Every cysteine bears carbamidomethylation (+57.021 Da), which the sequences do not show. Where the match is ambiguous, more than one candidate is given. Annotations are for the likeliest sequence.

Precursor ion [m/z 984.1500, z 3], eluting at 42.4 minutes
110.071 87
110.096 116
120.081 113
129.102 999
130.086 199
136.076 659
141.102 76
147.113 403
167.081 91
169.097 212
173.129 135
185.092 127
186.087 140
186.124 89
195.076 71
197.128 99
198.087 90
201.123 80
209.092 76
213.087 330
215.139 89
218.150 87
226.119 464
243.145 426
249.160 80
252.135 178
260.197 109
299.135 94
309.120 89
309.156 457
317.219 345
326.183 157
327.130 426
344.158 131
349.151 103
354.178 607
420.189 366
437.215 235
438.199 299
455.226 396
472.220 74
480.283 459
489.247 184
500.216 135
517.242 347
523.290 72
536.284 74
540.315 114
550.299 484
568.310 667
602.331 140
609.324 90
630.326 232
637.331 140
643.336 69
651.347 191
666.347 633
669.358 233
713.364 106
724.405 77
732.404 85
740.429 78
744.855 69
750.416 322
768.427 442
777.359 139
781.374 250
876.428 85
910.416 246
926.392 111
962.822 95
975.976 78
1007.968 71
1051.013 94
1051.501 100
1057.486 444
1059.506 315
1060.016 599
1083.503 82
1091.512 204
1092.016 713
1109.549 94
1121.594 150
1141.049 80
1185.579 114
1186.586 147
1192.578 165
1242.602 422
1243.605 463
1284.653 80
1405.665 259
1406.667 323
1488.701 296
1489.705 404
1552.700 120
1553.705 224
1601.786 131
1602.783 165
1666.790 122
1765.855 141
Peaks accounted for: 120.08 F immonium; 129.10 y1-H2O; 130.09 y1-NH3; 136.08 Y immonium; 147.11 y1; 226.12 int. PAG; 260.20 y2; 317.22 y3; 349.15 int. GQY; 354.18 int. PAGQ; 420.19 int. AGQY; 472.22 b4; 480.28 y4; 517.24 int. PAGQY; 609.32 y5; 630.33 int. PAGQYI; 666.35 y6; 781.37 y7; 910.42 y8; 1057.49 y9; 1185.58 y10; 1186.59 y10+i; 1242.60 y11; 1243.61 y11+i; 1405.67 y12; 1406.67 y12+i; 1765.86 b16
Top candidate: EGNK[+43.0058]ITVPAGQYIMYGKFEDGEYGIK, tentative; [+43.0058]-EGNKITVPAGQYIMYGKFEDGEYGIK, doubtful
Observed mass: 2949.428 Da

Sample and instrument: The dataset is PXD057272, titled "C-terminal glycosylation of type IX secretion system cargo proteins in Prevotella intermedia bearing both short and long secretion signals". Material from Prevotella intermedia ATCC 25611 = DSM 20706 was analysed. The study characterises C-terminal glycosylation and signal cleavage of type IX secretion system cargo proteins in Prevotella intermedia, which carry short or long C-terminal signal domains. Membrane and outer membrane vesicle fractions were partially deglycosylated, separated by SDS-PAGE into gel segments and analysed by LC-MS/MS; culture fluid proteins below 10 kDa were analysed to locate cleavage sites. Experimental condition: strain: ATCC 25611; medium: brain-heart infusion and tryptic soy broth with hemin, vitamin K and cysteine; time: 24 h growth. enzyme=trypsin. Data were collected on Orbitrap Fusion Lumos.